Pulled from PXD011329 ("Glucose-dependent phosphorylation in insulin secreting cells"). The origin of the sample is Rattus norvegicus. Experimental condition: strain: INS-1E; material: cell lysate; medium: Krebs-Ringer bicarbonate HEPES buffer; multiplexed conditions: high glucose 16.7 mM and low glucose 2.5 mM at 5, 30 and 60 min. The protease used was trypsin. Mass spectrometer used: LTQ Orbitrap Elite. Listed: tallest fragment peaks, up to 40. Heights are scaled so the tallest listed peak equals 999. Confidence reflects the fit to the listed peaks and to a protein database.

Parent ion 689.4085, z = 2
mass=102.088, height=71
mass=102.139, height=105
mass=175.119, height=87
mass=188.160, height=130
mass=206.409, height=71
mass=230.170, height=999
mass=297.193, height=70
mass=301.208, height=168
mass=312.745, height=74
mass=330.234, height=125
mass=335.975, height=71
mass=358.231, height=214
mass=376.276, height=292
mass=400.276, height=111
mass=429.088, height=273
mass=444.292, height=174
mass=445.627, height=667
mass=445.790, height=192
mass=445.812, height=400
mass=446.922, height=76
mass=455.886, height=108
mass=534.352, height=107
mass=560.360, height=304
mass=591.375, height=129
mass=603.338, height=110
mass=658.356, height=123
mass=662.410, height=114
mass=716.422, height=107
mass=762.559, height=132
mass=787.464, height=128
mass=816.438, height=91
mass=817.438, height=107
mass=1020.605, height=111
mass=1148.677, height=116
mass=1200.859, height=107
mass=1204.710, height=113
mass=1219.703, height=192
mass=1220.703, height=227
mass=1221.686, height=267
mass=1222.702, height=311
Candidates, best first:
1) [TMT6plex]-QTGSIAGGTK[TMT6plex] - 0.99
Modifications: a TMT 6/10/11-plex tag on the N-terminus and a TMT 6/10/11-plex tag on K10
Formula: C53[13C]8H106N14[15N]2O19
Theoretical neutral mass: 1376.8029 Da
Explained intensity: 19%
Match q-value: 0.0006
Precursor neutral mass: 1376.802 Da
Order not shown by the fragments: T2-S4, G8-T9
Fragment assignments: 376.276 [y1 +K[TMT6plex]], 534.352 [y3 +GT], 591.375 [y4 +G], 662.410 [y5 +A], 1020.605 [y9], 358.231 [b1 +[TMT6plex]-Q], 603.338 [b4 +TGS], 716.422 [b5 +I], 787.464 [b6 +A], 330.234 [a1]